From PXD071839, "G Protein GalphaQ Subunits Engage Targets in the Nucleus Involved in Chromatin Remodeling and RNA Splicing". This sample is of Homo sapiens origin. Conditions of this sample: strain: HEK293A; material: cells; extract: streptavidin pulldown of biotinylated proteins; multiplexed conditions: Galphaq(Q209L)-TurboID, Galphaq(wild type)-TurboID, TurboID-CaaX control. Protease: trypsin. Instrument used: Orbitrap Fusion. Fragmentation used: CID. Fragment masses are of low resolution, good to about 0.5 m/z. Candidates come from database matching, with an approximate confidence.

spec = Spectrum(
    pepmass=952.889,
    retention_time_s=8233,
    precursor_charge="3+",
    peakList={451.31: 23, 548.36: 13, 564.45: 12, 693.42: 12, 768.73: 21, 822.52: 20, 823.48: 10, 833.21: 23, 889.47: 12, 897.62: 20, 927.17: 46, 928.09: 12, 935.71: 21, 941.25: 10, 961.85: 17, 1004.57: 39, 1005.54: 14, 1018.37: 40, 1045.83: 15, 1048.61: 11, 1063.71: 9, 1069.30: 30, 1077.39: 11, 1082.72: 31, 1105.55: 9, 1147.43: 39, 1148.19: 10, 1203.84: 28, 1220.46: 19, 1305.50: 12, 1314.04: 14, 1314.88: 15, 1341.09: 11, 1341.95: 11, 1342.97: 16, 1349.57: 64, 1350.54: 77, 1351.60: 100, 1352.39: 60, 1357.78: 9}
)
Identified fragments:
m/z 451.31: y1
m/z 564.45: y2
m/z 693.42: y3
m/z 822.52: y4
m/z 935.71: y5
m/z 1063.71: y6
m/z 927.17: y10²⁺
m/z 1105.55: y13²⁺
m/z 1220.46: y15²⁺
m/z 889.47: b5
m/z 1004.57: b6
m/z 768.73: b8²⁺
m/z 833.21: b9²⁺
m/z 897.62: b10²⁺
m/z 961.85: b11²⁺
m/z 1018.37: b12²⁺
m/z 1082.72: b13²⁺
m/z 1147.43: b14²⁺
m/z 1203.84: b15²⁺
m/z 823.48: y4+i
m/z 1005.54: b6+i
Matches: {"(tmtpro)-LTEQLDVK(tmtpro)EEQIEELK(tmtpro)": "near certain"}
Mods: a TMTpro tag on the N-terminus, a TMTpro tag on K8 and a TMTpro tag on K16 | Calculated mass: 2855.6313 Da | Explained intensity: 48% | Bond coverage: 12 of 15 | Source protein: Thyroid receptor-interacting protein 11 (TRIP11, Q15643) | Location: 1736-1751 | Organism: Homo sapiens